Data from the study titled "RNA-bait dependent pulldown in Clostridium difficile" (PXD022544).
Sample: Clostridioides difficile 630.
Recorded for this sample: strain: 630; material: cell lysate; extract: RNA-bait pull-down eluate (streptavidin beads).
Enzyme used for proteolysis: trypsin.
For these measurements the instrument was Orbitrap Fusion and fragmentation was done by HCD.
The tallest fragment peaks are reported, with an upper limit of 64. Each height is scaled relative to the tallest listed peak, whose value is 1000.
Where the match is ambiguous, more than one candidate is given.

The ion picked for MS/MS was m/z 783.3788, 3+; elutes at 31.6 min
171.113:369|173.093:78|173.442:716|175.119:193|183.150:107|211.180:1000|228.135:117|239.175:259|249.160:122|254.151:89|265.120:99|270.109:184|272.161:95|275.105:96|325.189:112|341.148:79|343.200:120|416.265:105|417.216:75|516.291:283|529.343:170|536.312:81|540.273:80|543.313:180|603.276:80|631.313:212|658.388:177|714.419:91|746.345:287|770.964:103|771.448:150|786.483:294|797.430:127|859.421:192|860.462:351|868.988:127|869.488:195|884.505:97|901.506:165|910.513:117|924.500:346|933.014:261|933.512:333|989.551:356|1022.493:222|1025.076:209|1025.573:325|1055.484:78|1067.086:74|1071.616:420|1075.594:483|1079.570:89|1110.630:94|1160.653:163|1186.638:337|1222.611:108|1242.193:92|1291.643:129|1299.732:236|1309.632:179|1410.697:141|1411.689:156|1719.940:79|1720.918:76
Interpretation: [Delta:H(2)C(2)]-LVEDGGFGHTSSLYIDDVNQR (0.90)
Calculated monoisotopic mass: 2347.1081 Da
Bond coverage: 12 of 20
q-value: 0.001
Source protein: Aldehyde-alcohol dehydrogenase (adhE1, Q184F6)
Residues: 362-382
Measured neutral mass: 2347.115 Da
Annotation: y1 175.119, y3 417.216, y4 516.291, y5 631.313, y6 746.345, y7 859.421, y8 1022.493, y10 1222.611, y11 1309.632, y12 1410.697, y19 2+ 1055.484, b2 239.175, b5 540.273, y11-H2O 1291.643, a2 211.180, y12 M+1 1411.689